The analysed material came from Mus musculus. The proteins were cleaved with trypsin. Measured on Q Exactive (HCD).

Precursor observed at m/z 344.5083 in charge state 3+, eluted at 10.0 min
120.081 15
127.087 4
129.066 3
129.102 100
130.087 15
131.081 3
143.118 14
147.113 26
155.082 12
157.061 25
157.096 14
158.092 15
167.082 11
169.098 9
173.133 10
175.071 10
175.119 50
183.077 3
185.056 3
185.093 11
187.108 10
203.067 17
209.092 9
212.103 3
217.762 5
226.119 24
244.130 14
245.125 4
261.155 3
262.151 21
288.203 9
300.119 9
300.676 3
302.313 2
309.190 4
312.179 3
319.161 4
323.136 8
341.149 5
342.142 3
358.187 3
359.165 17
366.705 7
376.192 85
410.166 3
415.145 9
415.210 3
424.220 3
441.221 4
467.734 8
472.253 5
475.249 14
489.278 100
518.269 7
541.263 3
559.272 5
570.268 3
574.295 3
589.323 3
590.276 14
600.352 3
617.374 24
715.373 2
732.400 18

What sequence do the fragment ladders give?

The precursor appears at m/z 344.5083 with charge 3+; its neutral mass is 1030.503 Da.

y series read C-terminus first; origin at water plus a proton (19.018):
y1 175.119: +156.101 = R
y2 262.151: +87.032 = S
y3 376.192: +114.041 = N
y4 489.278: +113.086 = L/I
y5 617.374: +128.096 = K
y6 732.400: +115.026 = D
MH+ minus the last y ion: 299.11 = an unassigned stretch

For the b series, read from the N-terminus and start from a proton (1.007):
b2 185.093: +184.086 = a gap, perhaps P + S
b3 300.119: +115.026 = D
b4 415.145: +115.026 = D

Result: [gap 184.086]DDKLNSR, incomplete where a mass is shown. Read L as L or I.

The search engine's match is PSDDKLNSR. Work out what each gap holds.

- PS: calculated 184.085, observed 184.086
Peptide mass: 1030.504 Da (calculated).

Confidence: 0.99
Matched peaks: y(4) 489.28, y(3) 376.19, y(1) 175.12, y(5) 617.37, y(2) 262.15, y(6) 732.40, y(3)-NH3 359.17, int SD 203.07, y(1)-NH3 158.09, a(2) 157.10, int DK 244.13, b(2)-H2O 167.08, b(2) 185.09, int SD-CO 175.07, b(3) 300.12, b(4) 415.15, y(8)++ 467.73, y(6)++ 366.71, y(4)-NH3 472.25, y(2)-NH3 245.13, y(5)++ 309.19, y(7)++ 424.22, y(5)-NH3++ 300.68, int SD-H2O 185.06, y(3)-H2O 358.19, y(5)-NH3 600.35, y(7)-H2O++ 415.21, y(6)-NH3 715.37